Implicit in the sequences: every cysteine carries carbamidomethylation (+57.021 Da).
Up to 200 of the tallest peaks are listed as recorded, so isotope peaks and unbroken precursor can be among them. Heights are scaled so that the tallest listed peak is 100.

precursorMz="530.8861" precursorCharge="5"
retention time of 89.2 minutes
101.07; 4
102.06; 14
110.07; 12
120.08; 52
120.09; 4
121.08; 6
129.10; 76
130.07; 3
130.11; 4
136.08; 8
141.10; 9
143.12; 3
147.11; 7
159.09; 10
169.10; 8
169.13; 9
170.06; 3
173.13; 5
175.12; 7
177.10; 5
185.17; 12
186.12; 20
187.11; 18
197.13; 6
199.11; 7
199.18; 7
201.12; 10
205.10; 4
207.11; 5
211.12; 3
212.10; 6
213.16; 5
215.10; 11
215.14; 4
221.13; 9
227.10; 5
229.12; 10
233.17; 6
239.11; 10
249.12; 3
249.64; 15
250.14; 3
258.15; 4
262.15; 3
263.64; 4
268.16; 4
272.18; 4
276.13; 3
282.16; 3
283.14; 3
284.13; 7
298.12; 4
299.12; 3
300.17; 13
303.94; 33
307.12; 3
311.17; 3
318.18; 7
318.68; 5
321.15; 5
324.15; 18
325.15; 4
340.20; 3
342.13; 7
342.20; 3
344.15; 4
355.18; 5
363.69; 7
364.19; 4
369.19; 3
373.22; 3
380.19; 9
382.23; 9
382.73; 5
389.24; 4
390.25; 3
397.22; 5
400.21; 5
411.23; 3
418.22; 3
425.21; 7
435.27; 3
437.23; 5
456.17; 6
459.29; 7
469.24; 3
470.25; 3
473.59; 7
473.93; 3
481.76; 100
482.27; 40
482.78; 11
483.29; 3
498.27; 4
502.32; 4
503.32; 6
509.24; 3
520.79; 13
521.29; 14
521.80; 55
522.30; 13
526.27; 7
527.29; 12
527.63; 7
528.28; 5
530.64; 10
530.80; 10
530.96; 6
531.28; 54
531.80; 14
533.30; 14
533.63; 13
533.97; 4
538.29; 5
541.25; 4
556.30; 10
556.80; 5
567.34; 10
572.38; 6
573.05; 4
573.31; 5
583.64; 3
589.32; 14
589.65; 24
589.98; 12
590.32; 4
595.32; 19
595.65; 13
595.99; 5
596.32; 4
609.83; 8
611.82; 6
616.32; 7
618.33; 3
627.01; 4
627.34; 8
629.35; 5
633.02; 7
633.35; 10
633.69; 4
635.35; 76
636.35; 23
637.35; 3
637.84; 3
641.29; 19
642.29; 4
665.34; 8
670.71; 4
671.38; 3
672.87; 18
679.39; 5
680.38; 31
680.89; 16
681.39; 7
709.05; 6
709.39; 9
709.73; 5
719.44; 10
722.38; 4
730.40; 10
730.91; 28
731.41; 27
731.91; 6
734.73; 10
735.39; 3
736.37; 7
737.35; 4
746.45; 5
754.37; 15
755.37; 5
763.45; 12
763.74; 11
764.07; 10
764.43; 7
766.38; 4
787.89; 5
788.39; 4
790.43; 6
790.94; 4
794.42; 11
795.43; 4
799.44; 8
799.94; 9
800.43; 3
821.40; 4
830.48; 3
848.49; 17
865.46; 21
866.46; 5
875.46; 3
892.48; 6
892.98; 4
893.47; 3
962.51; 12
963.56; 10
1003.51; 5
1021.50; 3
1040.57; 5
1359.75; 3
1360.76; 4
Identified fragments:
175.12,y1
262.15,y2
425.21,y3
635.35,y5
318.18,y5(2+)
763.45,y6
382.23,y6(2+)
963.56,y8
567.34,y10(2+)
1359.75,y12
680.38,y12(2+)
730.91,y13(2+)
799.44,y14(2+)
533.30,y14(3+)
892.48,y15(2+)
595.32,y15(3+)
633.02,y16(3+)
670.71,y17(3+)
709.05,y18(3+)
186.12,b2
300.17,b3
397.22,b4
526.27,b5
263.64,b5(2+)
641.29,b6
321.15,b6(2+)
754.37,b7
787.89,b14(2+)
618.33,y5-NH3
373.22,y6-H2O(2+)
671.38,y12-H2O(2+)
790.43,y14-H2O(2+)
169.10,b2-NH3
282.16,b3-H2O
283.14,b3-NH3
380.19,b4-NH3
509.24,b5-NH3
736.37,b7-H2O
737.35,b7-NH3
272.18,a3
498.27,a5
527.29,p-H2O(5+)
258.15,internal-GIS
284.13,internal-PEG
340.20,internal-KNP
342.13,internal-PED
342.20,internal-DLI
437.23,internal-IWH
456.17,internal-NPED
469.24,internal-KNPE
528.28,internal-DLIW
102.06,immonium E
110.07,immonium H
136.08,immonium Y
159.09,immonium W
318.68,y5(2+) M+1
382.73,y6(2+) M+1
533.63,y14(3+) M+1
533.97,y14(3+) M+2
595.65,y15(3+) M+1
595.99,y15(3+) M+2
596.32,y15(3+) M+3
633.35,y16(3+) M+1
633.69,y16(3+) M+2
636.35,y5 M+1
642.29,b6 M+1
680.89,y12(2+) M+1
681.39,y12(2+) M+2
709.39,y18(3+) M+1
709.73,y18(3+) M+2
731.41,y13(2+) M+1
731.91,y13(2+) M+2
755.37,b7 M+1
788.39,b14(2+) M+1
790.94,y14-H2O(2+) M+1
799.94,y14(2+) M+1
892.98,y15(2+) M+1
1360.76,y12 M+1
Shortlist: {"GKNPEDLIWHTPEGISIKPLYSR": 0.99}
Modified residues: none | Chemical formula: C121H188N32O35 | Calculated mass: 2649.3915 Da | Precursor error: +1.0 ppm | Bonds covered: 18 of 22 | Protein match: Methylmalonyl-CoA mutase, mitochondrial (Mmut, P16332) | Protein positions: 51-73 | Taxon: Mus musculus | Observed mass: 2649.394 Da
Another precursor seems to contribute: DVEFLAQLK [z=2] - y1 147.11, b2 215.10, b3 344.15, y4 459.29, y5 572.38, y6 719.44, y7 848.49

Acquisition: Sample from Mus musculus. The sample: genotype: wild type; health: healthy. Enzyme: trypsin. Spectra from Q Exactive HF-X, fragmentation method HCD.